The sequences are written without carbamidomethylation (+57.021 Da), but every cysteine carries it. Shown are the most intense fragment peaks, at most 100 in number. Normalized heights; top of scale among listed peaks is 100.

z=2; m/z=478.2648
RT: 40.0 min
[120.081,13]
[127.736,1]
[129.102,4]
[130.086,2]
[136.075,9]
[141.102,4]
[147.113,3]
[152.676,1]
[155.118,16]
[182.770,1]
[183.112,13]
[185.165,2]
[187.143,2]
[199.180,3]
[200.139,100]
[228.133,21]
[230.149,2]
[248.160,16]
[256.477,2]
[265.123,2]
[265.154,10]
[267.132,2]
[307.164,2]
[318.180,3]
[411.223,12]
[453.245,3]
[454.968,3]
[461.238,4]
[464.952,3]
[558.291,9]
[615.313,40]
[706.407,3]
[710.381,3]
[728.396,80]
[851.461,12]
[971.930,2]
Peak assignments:
- 147.113: y1 +K
- 248.160: y2 +T
- 411.223: y3 +Y
- 558.291: y4 +F
- 615.313: y5 +G
- 728.396: y6 +I
- 228.133: b2 +NI
- 129.102: y1-H2O
- 130.086: y1-NH3
- 230.149: y2-H2O
- 710.381: y6-H2O
- 200.139: a2
- 318.180: int(IGF)
- 120.081: imm. F
- 136.075: imm. Y
Proposed peptides:
* NIIGFYTK (0.99)
Error: -2.5 ppm
Bond coverage: 6 of 7
Order taken from the database: N1-I2

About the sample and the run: Organism of origin: Homo sapiens. The sample was digested using trypsin. MS/MS fragmentation: HCD.